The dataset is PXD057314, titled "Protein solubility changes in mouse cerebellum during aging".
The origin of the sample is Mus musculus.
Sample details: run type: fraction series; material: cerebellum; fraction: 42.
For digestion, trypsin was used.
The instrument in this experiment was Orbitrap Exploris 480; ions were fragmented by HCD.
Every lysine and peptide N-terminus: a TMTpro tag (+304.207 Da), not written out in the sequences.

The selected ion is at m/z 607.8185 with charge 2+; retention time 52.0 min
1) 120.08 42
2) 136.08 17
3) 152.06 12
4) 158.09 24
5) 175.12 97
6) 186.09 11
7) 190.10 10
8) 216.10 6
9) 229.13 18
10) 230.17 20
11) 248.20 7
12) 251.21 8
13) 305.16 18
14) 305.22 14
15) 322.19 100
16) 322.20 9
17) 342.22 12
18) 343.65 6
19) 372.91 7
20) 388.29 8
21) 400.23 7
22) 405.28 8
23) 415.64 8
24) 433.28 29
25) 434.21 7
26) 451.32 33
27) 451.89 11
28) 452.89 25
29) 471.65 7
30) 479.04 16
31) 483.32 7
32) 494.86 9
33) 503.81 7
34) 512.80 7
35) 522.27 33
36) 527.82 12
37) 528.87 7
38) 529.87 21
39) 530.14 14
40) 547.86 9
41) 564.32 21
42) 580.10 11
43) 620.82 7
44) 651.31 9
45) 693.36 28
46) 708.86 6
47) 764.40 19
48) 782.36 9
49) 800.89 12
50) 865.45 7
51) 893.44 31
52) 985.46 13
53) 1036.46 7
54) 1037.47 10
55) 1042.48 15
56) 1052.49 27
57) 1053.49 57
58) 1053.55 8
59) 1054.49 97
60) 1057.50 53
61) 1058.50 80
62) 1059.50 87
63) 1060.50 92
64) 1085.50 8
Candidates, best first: {"QMEAEFR": 0.99}
Modifications: only the fixed ones | Calculated monoisotopic mass: 1213.6086 Da | Protein: Endoribonuclease Dicer (Dicer1, Q8R418) | Position in protein: 493-499 | Organism: Mus musculus
Marked peaks:
1) 120.08 42 = F immonium
2) 136.08 17 = unknown
3) 152.06 12 = unknown
4) 158.09 24 = y1-17
5) 175.12 97 = y1
6) 186.09 11 = unknown
7) 190.10 10 = unknown
8) 216.10 6 = unknown
9) 229.13 18 = unknown
10) 230.17 20 = unknown
11) 248.20 7 = unknown
12) 251.21 8 = unknown
13) 305.16 18 = y2-17
14) 305.22 14 = intact tag
15) 322.19 100 = y2
16) 322.20 9 = unknown
17) 342.22 12 = unknown
18) 343.65 6 = unknown
19) 372.91 7 = unknown
20) 388.29 8 = unknown
21) 400.23 7 = unknown
22) 405.28 8 = a1
23) 415.64 8 = unknown
24) 433.28 29 = b1
25) 434.21 7 = y3-17
26) 451.32 33 = unknown
27) 451.89 11 = unknown
28) 452.89 25 = unknown
29) 471.65 7 = unknown
30) 479.04 16 = unknown
31) 483.32 7 = unknown
32) 494.86 9 = unknown
33) 503.81 7 = unknown
34) 512.80 7 = unknown
35) 522.27 33 = y4
36) 527.82 12 = unknown
37) 528.87 7 = unknown
38) 529.87 21 = unknown
39) 530.14 14 = unknown
40) 547.86 9 = unknown
41) 564.32 21 = b2
42) 580.10 11 = unknown
43) 620.82 7 = unknown
44) 651.31 9 = y5
45) 693.36 28 = b3
46) 708.86 6 = unknown
47) 764.40 19 = b4
48) 782.36 9 = y6
49) 800.89 12 = unknown
50) 865.45 7 = a5
51) 893.44 31 = b5
52) 985.46 13 = unknown
53) 1036.46 7 = unknown
54) 1037.47 10 = unknown
55) 1042.48 15 = unknown
56) 1052.49 27 = unknown
57) 1053.49 57 = unknown
58) 1053.55 8 = unknown
59) 1054.49 97 = unknown
60) 1057.50 53 = unknown
61) 1058.50 80 = unknown
62) 1059.50 87 = unknown
63) 1060.50 92 = unknown
64) 1085.50 8 = unknown